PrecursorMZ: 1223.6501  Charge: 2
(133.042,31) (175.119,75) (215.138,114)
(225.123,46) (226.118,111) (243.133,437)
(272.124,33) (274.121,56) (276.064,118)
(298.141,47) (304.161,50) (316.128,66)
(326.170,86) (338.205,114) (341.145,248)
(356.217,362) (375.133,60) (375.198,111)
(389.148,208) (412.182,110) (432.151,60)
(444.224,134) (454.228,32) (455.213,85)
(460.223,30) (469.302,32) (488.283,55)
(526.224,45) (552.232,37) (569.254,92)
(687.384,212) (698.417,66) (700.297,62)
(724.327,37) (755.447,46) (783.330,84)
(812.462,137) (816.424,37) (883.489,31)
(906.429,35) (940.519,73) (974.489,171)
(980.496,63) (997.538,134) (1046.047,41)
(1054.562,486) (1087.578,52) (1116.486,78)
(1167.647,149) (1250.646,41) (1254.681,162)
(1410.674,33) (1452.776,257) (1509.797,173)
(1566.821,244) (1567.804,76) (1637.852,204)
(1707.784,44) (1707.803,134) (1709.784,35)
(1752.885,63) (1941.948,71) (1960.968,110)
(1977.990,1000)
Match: ELLLPQDAGGPTSLGGGAGGPLLAER
Est. probability: 99%
PTMs: none
Molecular formula: C106H176N30O36
Precursor mass error: -0.3 ppm
Intensity explained: 69%
Observed mass: 2445.286 Da
Order not shown by the fragments: E1-L2, P5-Q6, P11-T12, G17-A18, P21-L22
Peak annotations: 175.119 -> y(1)+ +R, 304.161 -> y(2)+ +E, 375.198 -> y(3)+ +A, 488.283 -> y(4)+ +L, 698.417 -> y(6)+ +PL, 755.447 -> y(7)+ +G, 812.462 -> y(8)+ +G, 940.519 -> y(10)+ +GA, 997.538 -> y(11)+ +G, 1054.562 -> y(12)+ +G, 1167.647 -> y(13)+ +L, 1254.681 -> y(14)+ +S, 1452.776 -> y(16)+ +PT, 1509.797 -> y(17)+ +G, 1566.821 -> y(18)+ +G, 1637.852 -> y(19)+ +A, 1752.885 -> y(20)+ +D, 1977.990 -> y(22)+ +PQ, 1046.047 -> y(23)++ +L, 243.133 -> b(2)+ +EL, 356.217 -> b(3)+ +L, 469.302 -> b(4)+ +L, 1960.968 -> y(22)-NH3+, 980.496 -> y(22)-H2O++, 225.123 -> b(2)-H2O+, 338.205 -> b(3)-H2O+, 215.138 -> a(2)+, 226.118 -> int. PQ, 341.145 -> int. PQD, 412.182 -> int. PQDA, 454.228 -> int. LPQD, 526.224 -> int. PQDAGG

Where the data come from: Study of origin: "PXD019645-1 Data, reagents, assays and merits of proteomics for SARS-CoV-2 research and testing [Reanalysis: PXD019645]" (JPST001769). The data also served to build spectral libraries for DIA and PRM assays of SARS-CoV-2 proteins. Proteolytic enzyme: trypsin. Spectra were acquired on Orbitrap Fusion Lumos.